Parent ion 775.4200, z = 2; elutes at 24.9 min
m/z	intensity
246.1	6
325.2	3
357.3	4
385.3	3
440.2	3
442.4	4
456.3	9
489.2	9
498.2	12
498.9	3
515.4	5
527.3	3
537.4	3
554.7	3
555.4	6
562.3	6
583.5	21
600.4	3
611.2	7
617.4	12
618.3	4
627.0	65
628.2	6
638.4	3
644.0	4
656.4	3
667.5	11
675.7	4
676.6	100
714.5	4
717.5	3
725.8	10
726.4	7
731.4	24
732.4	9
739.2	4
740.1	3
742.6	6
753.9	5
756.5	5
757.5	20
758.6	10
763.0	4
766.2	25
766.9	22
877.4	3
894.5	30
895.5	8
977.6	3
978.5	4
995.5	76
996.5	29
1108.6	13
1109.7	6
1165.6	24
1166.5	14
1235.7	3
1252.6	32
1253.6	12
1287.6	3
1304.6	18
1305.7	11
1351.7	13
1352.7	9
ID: VVVSGITYNKNEAR
Match probability: 99%
Molecular formula: C67H112N20O22; Precursor error: -0.4 ppm; Matched intensity: 81%; Bond coverage: 11 of 13
Identified fragments:
246.1	y2
385.3	b4
442.4	b5
489.2	y4
498.2	y8++
527.3	a6
537.4	b6-H2O
554.7	y9++
555.4	b6
583.5	y10++
617.4	y5
618.3	y5 iso1
627.0	y11++
638.4	b7-H2O
656.4	b7
667.5	y12-H2O++
676.6	y12++
725.8	y13++
731.4	y6
732.4	y6 iso1
766.2	p-H2O++
877.4	y7-NH3
894.5	y7
895.5	y7 iso1
977.6	y8-H2O
978.5	y8-NH3
995.5	y8
996.5	y8 iso1
1108.6	y9
1109.7	y9 iso1
1165.6	y10
1166.5	y10 iso1
1235.7	y11-NH3
1252.6	y11
1253.6	y11 iso1
1287.6	b12-NH3
1304.6	b12
1305.7	b12 iso1
1351.7	y12
1352.7	y12 iso1

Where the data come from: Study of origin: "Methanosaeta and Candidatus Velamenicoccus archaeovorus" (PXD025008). Sample details: run type: fraction series; organism: Methanosaeta and Candidatus Velamenicoccus archaeovorus (enrichment culture); material: cells; medium: methanogenic medium with limonene as carbon source; fraction: gel slice 10. The digest was prepared with trypsin. Mass spectrometer LTQ Orbitrap Velos, fragmentation CID. Fragment masses are of low resolution, good to about 0.5 m/z.